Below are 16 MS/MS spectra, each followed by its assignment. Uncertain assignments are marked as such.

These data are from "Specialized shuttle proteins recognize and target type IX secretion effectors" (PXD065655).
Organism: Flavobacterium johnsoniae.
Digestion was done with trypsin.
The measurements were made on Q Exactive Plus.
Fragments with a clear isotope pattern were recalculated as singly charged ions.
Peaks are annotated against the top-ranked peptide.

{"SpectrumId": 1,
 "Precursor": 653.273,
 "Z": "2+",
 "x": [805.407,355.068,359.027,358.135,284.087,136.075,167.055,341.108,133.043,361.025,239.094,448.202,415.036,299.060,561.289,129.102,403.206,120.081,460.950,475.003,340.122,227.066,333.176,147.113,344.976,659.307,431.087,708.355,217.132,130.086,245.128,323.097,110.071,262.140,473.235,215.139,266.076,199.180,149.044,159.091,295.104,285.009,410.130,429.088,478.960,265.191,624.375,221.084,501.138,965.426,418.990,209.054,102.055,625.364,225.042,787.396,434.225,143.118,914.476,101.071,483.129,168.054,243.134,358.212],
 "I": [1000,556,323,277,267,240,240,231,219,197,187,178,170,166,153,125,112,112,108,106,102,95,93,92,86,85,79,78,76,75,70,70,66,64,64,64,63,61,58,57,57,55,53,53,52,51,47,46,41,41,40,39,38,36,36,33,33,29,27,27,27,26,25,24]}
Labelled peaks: y1 (147.113), y2 (262.140), y3 (333.176), y4 (448.202), y5 (561.289), y6 (708.355), y7 (805.407), y7^2 (403.206), b2 (227.066), b3 (284.087), b4 (341.108), b5 (501.138), y1-H2O (129.102), y1-NH3 (130.086), y7-H2O (787.396), b2-H2O (209.054), b3-H2O (266.076), b4-H2O (323.097), b5-H2O (483.129), a1 (102.055), int. PFL (358.212), int. PFLD (473.235), Imm-F (120.081), Imm-C(cam) (133.043)
Putative IDs:
1. EN[Ammonia-loss]GGC[Carbamidomethyl]PFLDADK (more likely than not)

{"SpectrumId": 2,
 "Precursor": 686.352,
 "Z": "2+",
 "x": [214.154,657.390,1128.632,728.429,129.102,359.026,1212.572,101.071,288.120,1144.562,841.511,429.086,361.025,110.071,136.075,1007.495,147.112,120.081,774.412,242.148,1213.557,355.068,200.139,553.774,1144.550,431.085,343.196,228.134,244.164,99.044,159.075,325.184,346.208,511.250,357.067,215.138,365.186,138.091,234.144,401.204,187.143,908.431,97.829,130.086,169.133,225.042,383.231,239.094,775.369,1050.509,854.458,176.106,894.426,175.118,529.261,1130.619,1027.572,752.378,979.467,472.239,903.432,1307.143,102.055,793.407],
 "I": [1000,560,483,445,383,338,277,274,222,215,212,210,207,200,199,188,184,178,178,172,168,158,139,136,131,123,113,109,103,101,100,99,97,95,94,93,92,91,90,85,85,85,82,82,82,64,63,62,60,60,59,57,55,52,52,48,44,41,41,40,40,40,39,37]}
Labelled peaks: y1 (147.112), y2 (234.144), y7 (793.407), y8 (908.431), y9 (1007.495), y10 (1144.562), b2 (228.134), b3 (365.186), b8 (894.426), y1-NH3 (130.086), a1 (129.102), a2 (200.139), Imm-E (102.055), Imm-H (110.071)
Putative IDs:
1. [Carbamidomethyl]-VAHVDVSEIMSK (more likely than not)

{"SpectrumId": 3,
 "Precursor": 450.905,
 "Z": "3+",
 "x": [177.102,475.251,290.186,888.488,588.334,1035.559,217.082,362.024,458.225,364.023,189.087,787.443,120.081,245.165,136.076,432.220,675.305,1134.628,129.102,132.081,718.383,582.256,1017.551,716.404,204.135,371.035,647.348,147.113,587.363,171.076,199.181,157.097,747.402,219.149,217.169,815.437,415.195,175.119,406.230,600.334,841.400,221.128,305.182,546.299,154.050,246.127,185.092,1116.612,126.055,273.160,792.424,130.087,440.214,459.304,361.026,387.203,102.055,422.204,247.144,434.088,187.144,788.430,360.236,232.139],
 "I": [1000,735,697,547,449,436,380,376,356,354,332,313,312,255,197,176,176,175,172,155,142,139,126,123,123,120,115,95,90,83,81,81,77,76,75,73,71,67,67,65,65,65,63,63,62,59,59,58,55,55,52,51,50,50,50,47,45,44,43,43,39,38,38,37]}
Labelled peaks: y1 (175.119), y2 (360.236), y3 (459.304), y4 (587.363), y5 (716.404), y6 (787.443), y7 (888.488), y8 (1035.559), y9 (1134.628), b2 (217.082), y8-H2O (1017.551), y9-H2O (1116.612), a2 (189.087), Imm-E (102.055), Imm-F (120.081)
Putative IDs:
1. SEVFTAEQVK[Carbamidomethyl]R (more likely than not)

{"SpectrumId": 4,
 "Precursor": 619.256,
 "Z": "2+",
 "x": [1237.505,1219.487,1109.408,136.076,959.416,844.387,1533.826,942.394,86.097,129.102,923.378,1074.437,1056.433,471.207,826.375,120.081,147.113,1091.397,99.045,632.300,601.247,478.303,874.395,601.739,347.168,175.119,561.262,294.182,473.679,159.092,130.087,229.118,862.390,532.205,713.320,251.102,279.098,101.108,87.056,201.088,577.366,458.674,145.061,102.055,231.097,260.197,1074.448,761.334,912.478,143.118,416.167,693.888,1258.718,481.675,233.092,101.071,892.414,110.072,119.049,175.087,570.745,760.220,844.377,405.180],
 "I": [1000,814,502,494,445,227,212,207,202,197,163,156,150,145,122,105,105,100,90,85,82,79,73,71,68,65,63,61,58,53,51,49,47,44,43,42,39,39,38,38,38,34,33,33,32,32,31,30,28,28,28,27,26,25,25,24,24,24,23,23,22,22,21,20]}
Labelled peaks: y1 (147.113), y2 (294.182), y4 (478.303), y5 (577.366), y7 (844.387), y8 (959.416), y9 (1074.437), b2 (279.098), b9 (1091.397), y1-H2O (129.102), y1-NH3 (130.087), y6-NH3 (713.320), y7-H2O (826.375), y8-NH3 (942.394), y8-H2O^2 (471.207), y9-H2O (1056.433), a2 (251.102), precursor (1237.505), Imm-L/I (86.097), Imm-N (87.056), Imm-K (101.108), Imm-F (120.081), Imm-Y (136.076)
Putative IDs:
1. YDDNDVAIFK and a calcium ion in place of two protons (+37.947 Da), position not fixed by the fragments (highly likely)

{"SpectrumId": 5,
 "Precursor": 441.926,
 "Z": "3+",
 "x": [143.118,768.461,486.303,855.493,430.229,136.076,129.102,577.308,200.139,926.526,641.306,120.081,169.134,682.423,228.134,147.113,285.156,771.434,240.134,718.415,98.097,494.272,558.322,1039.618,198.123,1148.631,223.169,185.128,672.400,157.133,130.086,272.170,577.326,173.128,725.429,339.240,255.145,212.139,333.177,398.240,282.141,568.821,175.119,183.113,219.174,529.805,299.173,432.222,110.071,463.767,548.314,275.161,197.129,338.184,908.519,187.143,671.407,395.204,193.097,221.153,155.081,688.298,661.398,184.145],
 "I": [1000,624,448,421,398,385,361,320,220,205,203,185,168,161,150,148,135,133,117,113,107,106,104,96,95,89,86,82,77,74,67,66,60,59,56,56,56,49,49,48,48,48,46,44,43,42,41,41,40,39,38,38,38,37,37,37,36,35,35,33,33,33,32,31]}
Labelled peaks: y1 (147.113), y3 (333.177), y4 (430.229), y5 (558.322), y6 (671.407), y7 (768.461), y8 (855.493), y9 (926.526), y9^2 (463.767), y10 (1039.618), y11^2 (577.326), b2 (285.156), b3 (398.240), y1-H2O (129.102), y1-NH3 (130.086), y9-H2O (908.519), y11-NH3^2 (568.821), a1 (143.118), int. PG (155.081), int. LA-CO (157.133), int. LA (185.128), int. NL-CO (200.139), int. NL (228.134), int. NLA (299.173), int. PLK (339.240)
Putative IDs:
1. [Carbamidomethyl]-INLASPLKPGEK (highly likely)

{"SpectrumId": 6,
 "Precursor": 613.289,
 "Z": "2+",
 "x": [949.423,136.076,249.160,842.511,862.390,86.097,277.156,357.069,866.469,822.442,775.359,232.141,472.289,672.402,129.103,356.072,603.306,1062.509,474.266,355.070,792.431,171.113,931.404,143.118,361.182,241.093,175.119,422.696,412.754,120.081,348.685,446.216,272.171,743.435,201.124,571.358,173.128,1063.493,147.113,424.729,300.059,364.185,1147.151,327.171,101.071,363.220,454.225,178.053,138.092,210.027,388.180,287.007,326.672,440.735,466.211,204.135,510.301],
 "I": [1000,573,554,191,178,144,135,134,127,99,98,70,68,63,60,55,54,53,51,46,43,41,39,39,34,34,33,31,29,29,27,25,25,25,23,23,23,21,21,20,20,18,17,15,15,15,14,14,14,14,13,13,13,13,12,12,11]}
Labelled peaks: y1 (175.119), y2 (232.141), y3 (361.182), y4 (474.266), y5 (603.306), y6 (775.359), y6^2 (388.180), y7 (862.390), y8 (949.423), y9 (1062.509), b2 (277.156), b3 (364.185), y7-H2O^2 (422.696), y8-H2O (931.404), y8-H2O^2 (466.211), a2 (249.160), int. LS-CO (173.128), int. LS (201.124), Imm-L/I (86.097), Imm-Y (136.076)
Putative IDs:
1. YLSSD[Carbamidomethyl]ELEGR (more likely than not)

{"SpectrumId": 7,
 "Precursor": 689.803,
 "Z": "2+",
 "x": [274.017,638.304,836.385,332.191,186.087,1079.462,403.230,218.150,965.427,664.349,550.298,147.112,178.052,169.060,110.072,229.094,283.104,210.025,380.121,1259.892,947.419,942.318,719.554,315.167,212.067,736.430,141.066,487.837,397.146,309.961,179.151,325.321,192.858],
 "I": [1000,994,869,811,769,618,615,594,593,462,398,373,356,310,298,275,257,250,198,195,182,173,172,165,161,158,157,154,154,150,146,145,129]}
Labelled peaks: y1 (147.112), y2 (218.150), y3 (332.191), y4 (403.230), y5 (550.298), y6 (664.349), y7 (836.385), y8 (965.427), y9 (1079.462), b2 (186.087), y3-NH3 (315.167), y8-H2O (947.419), b2-NH3 (169.060), b3-NH3 (283.104), b4-NH3 (397.146), int. NN (229.094)
Putative IDs:
1. ANNNED[Carbamidomethyl]NFANAK (more likely than not)

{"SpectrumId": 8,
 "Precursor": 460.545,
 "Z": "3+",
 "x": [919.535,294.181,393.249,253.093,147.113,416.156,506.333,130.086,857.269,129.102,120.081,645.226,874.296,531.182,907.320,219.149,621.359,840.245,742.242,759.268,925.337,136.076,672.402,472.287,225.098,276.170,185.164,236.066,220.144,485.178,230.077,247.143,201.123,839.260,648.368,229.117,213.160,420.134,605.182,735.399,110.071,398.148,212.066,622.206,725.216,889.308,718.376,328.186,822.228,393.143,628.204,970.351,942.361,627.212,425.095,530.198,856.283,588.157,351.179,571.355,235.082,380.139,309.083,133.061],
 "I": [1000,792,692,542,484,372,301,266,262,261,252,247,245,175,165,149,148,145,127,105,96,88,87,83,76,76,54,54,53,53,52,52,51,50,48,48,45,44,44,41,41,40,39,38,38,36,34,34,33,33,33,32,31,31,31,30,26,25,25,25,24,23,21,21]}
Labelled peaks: y1 (147.113), y2 (294.181), y3 (393.249), y4 (506.333), y5 (621.359), y6 (735.399), b2 (253.093), b3 (416.156), b4 (531.182), b5 (645.226), b6 (759.268), b6^2 (380.139), b7 (874.296), y1-H2O (129.102), y1-NH3 (130.086), y2-H2O (276.170), y6-NH3 (718.376), b2-H2O (235.082), b3-H2O (398.148), b5-H2O (627.212), b5-NH3 (628.204), b6-NH3 (742.242), b7-H2O (856.283), b7-NH3 (857.269), b8-NH3 (970.351), a2 (225.098), int. IV-CO (185.164), int. DI-CO (201.123), int. IV (213.160), int. VF-CO (219.149), int. DI (229.117), int. N[Deamidated]N (230.077), int. VF (247.143), int. DIV (328.186), int. YN[Deamidated]N (393.143), int. HYN[Deamidated]N (530.198), Imm-H (110.071), Imm-F (120.081), Imm-Y (136.076)
Putative IDs:
1. DHYN[Deamidated]NNDIVFK (more likely than not)
2. DHYNN[Deamidated]NDIVFK (less likely)
Positional isomers that this scan does not fully resolve.

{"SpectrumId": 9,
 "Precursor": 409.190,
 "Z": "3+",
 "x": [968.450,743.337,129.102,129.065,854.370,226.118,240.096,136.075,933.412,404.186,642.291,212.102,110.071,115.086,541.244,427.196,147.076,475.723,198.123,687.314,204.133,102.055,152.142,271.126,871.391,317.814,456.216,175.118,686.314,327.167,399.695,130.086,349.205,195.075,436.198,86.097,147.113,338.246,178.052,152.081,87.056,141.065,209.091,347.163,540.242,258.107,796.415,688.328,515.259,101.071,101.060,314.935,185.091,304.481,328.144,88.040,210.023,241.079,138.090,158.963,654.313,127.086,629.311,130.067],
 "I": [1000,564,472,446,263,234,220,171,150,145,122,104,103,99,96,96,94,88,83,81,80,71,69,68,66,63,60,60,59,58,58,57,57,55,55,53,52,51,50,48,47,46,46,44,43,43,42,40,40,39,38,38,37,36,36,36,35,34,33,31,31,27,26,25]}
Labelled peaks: y1 (175.118), y2 (347.163), y3 (404.186), y4 (541.244), y4^2 (271.126), y5 (642.291), y6 (743.337), y7 (871.391), y7^2 (436.198), y8 (968.450), b2 (258.107), y7-NH3 (854.370), y7-H2O^2 (427.196), y8-H2O^2 (475.723), y9-NH3^2 (540.242), b2-H2O (240.096), b2-NH3 (241.079), a1 (102.055), a3 (327.167), int. QP-CO (198.123), int. QP (226.118), Imm-Q (101.071), Imm-H (110.071)
Putative IDs:
1. EQPQTTHGD[Carbamidomethyl]R (more likely than not)

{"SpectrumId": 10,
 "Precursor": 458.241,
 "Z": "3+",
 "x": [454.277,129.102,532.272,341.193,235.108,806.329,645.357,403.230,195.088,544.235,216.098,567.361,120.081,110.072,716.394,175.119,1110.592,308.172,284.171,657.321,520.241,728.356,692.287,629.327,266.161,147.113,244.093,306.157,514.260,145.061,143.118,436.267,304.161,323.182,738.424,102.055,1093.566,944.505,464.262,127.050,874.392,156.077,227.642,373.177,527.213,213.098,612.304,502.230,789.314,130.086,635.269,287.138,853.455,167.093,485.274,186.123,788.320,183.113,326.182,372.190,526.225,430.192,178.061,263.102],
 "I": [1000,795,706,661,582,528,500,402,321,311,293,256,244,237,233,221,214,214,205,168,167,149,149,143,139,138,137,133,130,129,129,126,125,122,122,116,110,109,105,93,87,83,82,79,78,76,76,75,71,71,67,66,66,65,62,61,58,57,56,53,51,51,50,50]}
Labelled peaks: y1 (175.119), y2 (304.161), y3 (403.230), y4 (532.272), y5 (645.357), y5^2 (323.182), y6 (716.394), y8 (944.505), b2 (244.093), b5 (544.235), b6 (657.321), b7 (728.356), y2-NH3 (287.138), y4-H2O (514.260), b5-H2O (526.225), b5-NH3 (527.213), a1 (145.061), a2 (216.098), a6 (629.327), int. AGKD (372.190), Imm-E (102.055)
Putative IDs:
1. D[Carbamidomethyl]AGKDIALEVER (less likely)
2. [Carbamidomethyl]-DAGKDIALEVER (less likely)
Positional isomers that this scan does not fully resolve.

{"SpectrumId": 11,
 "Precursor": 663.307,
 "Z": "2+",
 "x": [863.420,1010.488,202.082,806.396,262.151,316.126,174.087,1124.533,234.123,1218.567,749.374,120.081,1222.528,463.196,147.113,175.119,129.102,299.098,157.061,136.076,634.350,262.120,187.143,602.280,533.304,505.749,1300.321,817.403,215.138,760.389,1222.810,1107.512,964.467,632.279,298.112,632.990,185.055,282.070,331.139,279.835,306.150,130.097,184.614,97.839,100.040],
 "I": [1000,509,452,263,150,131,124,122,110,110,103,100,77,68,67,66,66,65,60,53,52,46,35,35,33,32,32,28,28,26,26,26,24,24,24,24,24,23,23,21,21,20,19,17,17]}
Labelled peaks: y1 (175.119), y2 (262.151), y5 (533.304), y6 (634.350), y7 (749.374), y8 (806.396), y9 (863.420), y10 (1010.488), y10^2 (505.749), y11 (1124.533), b2 (202.082), b3 (316.126), b4 (463.196), y11-NH3 (1107.512), b2-NH3 (185.055), b3-H2O (298.112), b3-NH3 (299.098), a2 (174.087), int. NF-CO (234.123), int. NF (262.120), Imm-F (120.081)
Putative IDs:
1. NSNFGGS[Formyl]TSAISR (highly likely)

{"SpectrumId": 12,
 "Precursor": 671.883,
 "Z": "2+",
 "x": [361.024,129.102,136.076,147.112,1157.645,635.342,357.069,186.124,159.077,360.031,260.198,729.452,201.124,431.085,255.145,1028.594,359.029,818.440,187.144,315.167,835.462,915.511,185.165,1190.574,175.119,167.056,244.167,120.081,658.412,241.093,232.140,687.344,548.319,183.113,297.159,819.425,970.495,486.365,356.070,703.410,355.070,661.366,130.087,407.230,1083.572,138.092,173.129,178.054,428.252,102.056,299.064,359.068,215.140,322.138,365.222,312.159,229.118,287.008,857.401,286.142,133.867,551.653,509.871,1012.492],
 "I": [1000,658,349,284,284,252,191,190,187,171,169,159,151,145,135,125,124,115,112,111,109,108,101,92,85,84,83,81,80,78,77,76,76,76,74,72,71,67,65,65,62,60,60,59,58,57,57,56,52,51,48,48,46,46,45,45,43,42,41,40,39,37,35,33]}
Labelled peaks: y1 (147.112), y2 (260.198), y4 (486.365), y6 (658.412), y7 (729.452), y7^2 (365.222), y8 (915.511), y9 (1028.594), y10 (1157.645), b2 (186.124), b3 (315.167), b4 (428.252), b8 (857.401), b9 (970.495), b10 (1083.572), y1-H2O (129.102), y1-NH3 (130.087), b3-H2O (297.159), int. GDL (286.142), Imm-E (102.056)
Putative IDs:
1. GKELE[Carbamidomethyl]AGDLILK (more likely than not)

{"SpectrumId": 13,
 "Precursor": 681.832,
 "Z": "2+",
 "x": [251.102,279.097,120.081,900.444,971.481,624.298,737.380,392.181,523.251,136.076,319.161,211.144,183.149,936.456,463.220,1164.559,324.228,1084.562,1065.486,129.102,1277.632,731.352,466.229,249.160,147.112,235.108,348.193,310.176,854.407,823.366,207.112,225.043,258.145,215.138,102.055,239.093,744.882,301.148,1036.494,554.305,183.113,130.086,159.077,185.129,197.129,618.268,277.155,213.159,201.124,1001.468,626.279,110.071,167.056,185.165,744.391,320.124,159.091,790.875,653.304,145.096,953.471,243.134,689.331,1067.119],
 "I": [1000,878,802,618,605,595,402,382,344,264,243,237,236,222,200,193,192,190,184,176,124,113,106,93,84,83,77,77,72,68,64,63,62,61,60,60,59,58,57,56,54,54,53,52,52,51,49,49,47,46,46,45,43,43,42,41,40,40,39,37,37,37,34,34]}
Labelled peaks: y1 (147.112), y2 (319.161), y3 (466.229), y4 (523.251), y5 (624.298), y6 (737.380), y7 (900.444), y8 (971.481), y9 (1084.562), b2 (279.097), b3 (392.181), b4 (463.220), b5 (626.279), y1-H2O (129.102), y1-NH3 (130.086), y2-H2O (301.148), y8-H2O (953.471), a2 (251.102), int. TG (159.077), int. LA (185.129), int. IT-H2O (197.129), int. AY-CO (207.112), int. IT (215.138), int. AY (235.108), int. YL-CO (249.160), int. YL (277.155), int. FD[Carbamidomethyl] (320.124), int. YLA (348.193), Imm-F (120.081), Imm-Y (136.076)
Putative IDs:
1. DYLAYITGFD[Carbamidomethyl]K (highly likely)

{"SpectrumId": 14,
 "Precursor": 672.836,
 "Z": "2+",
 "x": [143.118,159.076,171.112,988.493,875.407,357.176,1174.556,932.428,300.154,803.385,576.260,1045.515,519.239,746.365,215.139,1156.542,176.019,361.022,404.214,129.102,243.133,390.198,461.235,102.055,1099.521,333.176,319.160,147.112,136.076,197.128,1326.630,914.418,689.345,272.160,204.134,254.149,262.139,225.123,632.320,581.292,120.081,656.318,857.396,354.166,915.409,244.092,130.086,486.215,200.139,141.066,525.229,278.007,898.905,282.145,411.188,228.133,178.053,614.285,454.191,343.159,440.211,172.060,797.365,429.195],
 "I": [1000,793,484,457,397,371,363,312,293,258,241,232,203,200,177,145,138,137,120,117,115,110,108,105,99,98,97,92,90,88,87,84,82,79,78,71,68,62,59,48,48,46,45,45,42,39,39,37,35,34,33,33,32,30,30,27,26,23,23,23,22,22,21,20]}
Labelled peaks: y1 (147.112), y2 (262.139), y3 (333.176), y4 (404.214), y5 (519.239), y6 (632.320), y7 (746.365), y8 (932.428), y9 (1045.515), y10 (1174.556), b2 (171.112), b3 (300.154), y1-H2O (129.102), y1-NH3 (130.086), y8-H2O (914.418), y8-NH3 (915.409), y10-H2O (1156.542), b3-H2O (282.145), b5-H2O (581.292), a2 (143.118), a3 (272.160), int. NI-CO (200.139), int. IE-CO (215.139), int. IE-H2O (225.123), int. NI (228.133), int. IE (243.133), int. NID (343.159), int. ELE[Carbamidomethyl]-H2O (411.188), int. ELE[Carbamidomethyl] (429.195), Imm-E (102.055)
Putative IDs:
1. GIELE[Carbamidomethyl]NIDAADK (less likely)
2. GIELENIDAAD[Carbamidomethyl]K (less likely)
3. GIELENID[Carbamidomethyl]AADK (less likely)
Positional isomers that this scan does not fully resolve.

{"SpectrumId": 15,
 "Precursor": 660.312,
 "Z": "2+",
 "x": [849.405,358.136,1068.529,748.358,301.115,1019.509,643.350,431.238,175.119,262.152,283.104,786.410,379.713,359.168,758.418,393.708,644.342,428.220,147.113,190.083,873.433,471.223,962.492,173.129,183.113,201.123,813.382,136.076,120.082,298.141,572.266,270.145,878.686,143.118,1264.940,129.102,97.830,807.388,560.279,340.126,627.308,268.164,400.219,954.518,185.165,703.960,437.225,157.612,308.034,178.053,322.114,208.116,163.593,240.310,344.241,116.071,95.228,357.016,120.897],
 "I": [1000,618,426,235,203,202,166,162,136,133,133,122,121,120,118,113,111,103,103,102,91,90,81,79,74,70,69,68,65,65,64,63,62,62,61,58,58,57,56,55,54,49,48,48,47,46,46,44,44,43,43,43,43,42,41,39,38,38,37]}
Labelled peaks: y1 (175.119), y4 (431.238), y5 (560.279), y7 (748.358), y8 (849.405), y9 (962.492), y10 (1019.509), b3 (301.115), b4 (358.136), b5 (471.223), b6 (572.266), b3-H2O (283.104), b4-H2O (340.126), int. QGIT (400.219)
Putative IDs:
1. [Formyl]-SGQGITSTEAANR (more likely than not)
2. S[Formyl]GQGITSTEAANR (less likely)
Positional isomers that this scan does not fully resolve.

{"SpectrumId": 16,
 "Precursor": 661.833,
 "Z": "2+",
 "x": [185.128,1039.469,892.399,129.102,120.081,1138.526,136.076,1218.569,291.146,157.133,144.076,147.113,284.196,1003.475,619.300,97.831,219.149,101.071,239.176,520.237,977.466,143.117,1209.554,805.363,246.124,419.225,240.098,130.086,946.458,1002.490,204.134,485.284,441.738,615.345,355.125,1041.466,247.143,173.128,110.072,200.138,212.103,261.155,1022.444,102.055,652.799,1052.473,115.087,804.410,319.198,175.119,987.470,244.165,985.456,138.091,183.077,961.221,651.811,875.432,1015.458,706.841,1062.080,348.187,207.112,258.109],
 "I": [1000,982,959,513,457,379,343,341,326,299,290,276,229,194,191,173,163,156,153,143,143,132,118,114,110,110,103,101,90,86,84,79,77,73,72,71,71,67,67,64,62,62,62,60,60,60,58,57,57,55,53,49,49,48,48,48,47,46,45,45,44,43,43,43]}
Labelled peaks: y1 (147.113), y3 (319.198), y6 (619.300), y7 (805.363), y8 (892.399), y9 (1039.469), y9^2 (520.237), y10 (1138.526), b2 (185.128), b3 (284.196), y1-H2O (129.102), y1-NH3 (130.086), y2-H2O (200.138), y9-NH3 (1022.444), a2 (157.133), int. VF-CO (219.149), int. VF (247.143), Imm-F (120.081)
Putative IDs:
1. IAVFSE[Carbamidomethyl]NADTAK (more likely than not)